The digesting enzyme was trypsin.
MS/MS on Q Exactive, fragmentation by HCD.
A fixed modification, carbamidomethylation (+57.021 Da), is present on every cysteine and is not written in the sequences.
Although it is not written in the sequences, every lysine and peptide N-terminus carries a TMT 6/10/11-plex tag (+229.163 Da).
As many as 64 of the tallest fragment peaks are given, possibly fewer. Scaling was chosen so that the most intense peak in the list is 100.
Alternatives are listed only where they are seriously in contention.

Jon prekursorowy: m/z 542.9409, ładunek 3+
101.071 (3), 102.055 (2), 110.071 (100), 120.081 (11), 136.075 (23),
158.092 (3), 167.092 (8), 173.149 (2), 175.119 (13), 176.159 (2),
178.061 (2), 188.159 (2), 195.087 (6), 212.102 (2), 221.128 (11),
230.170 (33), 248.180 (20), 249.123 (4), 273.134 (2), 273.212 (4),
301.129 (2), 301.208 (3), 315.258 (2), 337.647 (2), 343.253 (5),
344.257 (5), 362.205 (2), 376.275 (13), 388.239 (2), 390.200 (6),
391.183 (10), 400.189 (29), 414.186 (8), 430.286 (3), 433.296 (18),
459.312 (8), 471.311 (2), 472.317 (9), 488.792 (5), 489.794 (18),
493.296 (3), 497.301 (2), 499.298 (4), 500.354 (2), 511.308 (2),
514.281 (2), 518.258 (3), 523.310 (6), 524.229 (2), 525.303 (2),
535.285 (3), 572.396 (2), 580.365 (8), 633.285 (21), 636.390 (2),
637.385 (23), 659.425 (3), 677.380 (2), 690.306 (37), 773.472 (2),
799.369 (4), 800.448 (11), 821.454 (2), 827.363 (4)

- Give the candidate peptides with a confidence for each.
  #1 CQDGHYGFGK - 99%

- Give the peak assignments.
  376.275 (y1+), 433.296 (y2+), 580.365 (y3+), 637.385 (y4+), 800.448 (y5+), 390.200 (b1+), 518.258 (b2+), 633.285 (b3+), 690.306 (b4+), 827.363 (b5+), 414.186 (b5++), 524.229 (b7++), 362.205 (a1+), 799.369 (a5+), 167.092 (int. GH-CO), 195.087 (int. GH), 273.134 (int. HY-CO), 301.129 (int. HY), 101.071 (immonium Q), 110.071 (immonium H), 120.081 (immonium F), 136.075 (immonium Y), 230.170 (cleaved tag)

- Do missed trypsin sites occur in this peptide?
  No.

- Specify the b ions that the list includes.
  b1, b2, b3, b4, b5 and b7.

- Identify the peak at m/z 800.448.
  You are looking at y5+ at m/z 800.448, which corresponds to the last 5 residues (YGFGK), charge 1+.

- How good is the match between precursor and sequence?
  Theoretical m/z = 542.9415, thus error = -1.1 ppm.